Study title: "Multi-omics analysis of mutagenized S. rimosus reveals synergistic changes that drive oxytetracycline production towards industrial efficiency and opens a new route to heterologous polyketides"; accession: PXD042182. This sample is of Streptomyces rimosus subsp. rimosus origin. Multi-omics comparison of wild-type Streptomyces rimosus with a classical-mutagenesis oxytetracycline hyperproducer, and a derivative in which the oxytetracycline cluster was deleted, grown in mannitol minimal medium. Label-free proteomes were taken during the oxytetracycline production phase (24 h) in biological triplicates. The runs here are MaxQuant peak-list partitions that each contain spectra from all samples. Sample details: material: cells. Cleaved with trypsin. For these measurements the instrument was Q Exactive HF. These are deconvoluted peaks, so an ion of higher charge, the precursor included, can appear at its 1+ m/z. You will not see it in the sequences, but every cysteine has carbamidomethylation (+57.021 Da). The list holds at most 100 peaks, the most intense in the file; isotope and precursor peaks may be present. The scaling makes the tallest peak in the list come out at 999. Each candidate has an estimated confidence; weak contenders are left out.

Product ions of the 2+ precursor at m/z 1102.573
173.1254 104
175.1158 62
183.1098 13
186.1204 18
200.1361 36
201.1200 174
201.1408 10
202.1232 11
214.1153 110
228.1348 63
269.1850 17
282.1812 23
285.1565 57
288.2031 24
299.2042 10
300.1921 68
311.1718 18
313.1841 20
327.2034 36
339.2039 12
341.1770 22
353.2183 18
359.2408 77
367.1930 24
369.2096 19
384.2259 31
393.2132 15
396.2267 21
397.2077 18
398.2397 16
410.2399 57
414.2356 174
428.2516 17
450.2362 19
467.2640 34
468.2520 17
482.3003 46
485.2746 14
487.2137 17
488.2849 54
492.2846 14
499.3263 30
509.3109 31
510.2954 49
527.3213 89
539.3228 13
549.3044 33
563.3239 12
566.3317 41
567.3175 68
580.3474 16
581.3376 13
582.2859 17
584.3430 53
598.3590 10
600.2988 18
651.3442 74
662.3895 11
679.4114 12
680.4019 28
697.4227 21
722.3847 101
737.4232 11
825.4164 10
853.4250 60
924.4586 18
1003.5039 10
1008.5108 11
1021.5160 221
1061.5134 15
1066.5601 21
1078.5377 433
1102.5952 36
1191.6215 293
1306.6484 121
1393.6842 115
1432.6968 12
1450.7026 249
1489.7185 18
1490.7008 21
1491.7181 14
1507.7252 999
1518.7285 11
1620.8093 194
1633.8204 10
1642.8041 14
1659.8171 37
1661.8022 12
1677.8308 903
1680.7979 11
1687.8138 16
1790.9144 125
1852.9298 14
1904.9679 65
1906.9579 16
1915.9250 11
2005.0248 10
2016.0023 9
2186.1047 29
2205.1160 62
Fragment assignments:
288.2031 → y2
359.2408 → y3
488.2849 → y4
651.3442 → y5
722.3847 → y6
853.4250 → y7
924.4586 → y8
1021.5160 → y9
1078.5377 → y10
1191.6215 → y11
1306.6484 → y12
1393.6842 → y13
1450.7026 → y14
1507.7252 → y15
1620.8093 → y16
1677.8308 → y17
1790.9144 → y18
1904.9679 → y19
300.1921 → b3
414.2356 → b4
527.3213 → b5
584.3430 → b6
697.4227 → b7
1003.5039 → y9-H2O
1061.5134 → y10-NH3
1432.6968 → y14-H2O
1489.7185 → y15-H2O
1490.7008 → y15-NH3
1659.8171 → y17-H2O
282.1812 → b3-H2O
396.2267 → b4-H2O
397.2077 → b4-NH3
509.3109 → b5-H2O
510.2954 → b5-NH3
566.3317 → b6-H2O
567.3175 → b6-NH3
679.4114 → b7-H2O
680.4019 → b7-NH3
737.4232 → b8-NH3
499.3263 → a5
228.1348 → internal-NI
285.1565 → internal-NIG
327.2034 → internal-VNI
339.2039 → internal-LGPA
384.2259 → internal-VNIG
398.2397 → internal-NIGI
Peptide: TVVNIGIGGSDLGPAMAYEALR 0.99
PTMs: none
Taxon: Streptomyces rimosus